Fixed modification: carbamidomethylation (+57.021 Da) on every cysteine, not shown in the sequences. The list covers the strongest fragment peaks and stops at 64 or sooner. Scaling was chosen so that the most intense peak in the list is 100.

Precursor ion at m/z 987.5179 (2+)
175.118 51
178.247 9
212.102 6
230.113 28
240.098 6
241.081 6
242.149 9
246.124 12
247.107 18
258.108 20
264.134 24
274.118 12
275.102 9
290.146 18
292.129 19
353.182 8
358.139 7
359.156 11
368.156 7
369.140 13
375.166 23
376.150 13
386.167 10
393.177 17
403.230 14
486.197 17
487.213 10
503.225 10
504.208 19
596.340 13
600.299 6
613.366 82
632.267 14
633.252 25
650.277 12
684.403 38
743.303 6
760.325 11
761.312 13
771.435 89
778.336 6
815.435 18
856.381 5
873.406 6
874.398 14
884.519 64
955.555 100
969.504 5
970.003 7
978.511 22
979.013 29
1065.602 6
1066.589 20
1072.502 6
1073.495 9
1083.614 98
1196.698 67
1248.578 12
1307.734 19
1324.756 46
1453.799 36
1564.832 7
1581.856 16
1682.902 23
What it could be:
#1 QYTQEQLQALSAPIIDR - 99%
Modifications: none
Backbone bonds with an ion: 14 of 16
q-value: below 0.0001
Precursor neutral mass: 1973.021 Da
Residues whose order the peaks leave open: Q1-Y2, P13-I14
What each peak is:
y1 175.118
int. TQ-H2O 212.102
int. TQ 230.113
int. QE-H2O 240.098
int. QL 242.149
int. QE 258.108
a2 264.134
b2-H2O 274.118
b2-NH3 275.102
y2 290.146
b2 292.129
int. TQE 359.156
int. QEQ-H2O 368.156
b3-H2O 375.166
b3-NH3 376.150
int. QEQ 386.167
b3 393.177
y3 403.230
int. TQEQ 487.213
b4-H2O 503.225
b4-NH3 504.208
y5-NH3 596.340
y5 613.366
b5-H2O 632.267
b5-NH3 633.252
b5 650.277
y6 684.403
b6-H2O 760.325
b6-NH3 761.312
y7 771.435
b6 778.336
b7-H2O 873.406
b7-NH3 874.398
y8 884.519
y9 955.555
p-H2O++ 978.511
p-H2O++ iso1 979.013
y10-H2O 1065.602
y10-NH3 1066.589
b9-H2O 1072.502
b9-NH3 1073.495
y10 1083.614
y11 1196.698
y12-NH3 1307.734
y12 1324.756
y13 1453.799
y14-NH3 1564.832
y14 1581.856
y15 1682.902

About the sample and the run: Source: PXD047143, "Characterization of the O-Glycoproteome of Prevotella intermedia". The sample derives from Prevotella intermedia ATCC 25611 = DSM 20706. Proteins were digested with trypsin. Data were collected on Orbitrap Fusion Lumos.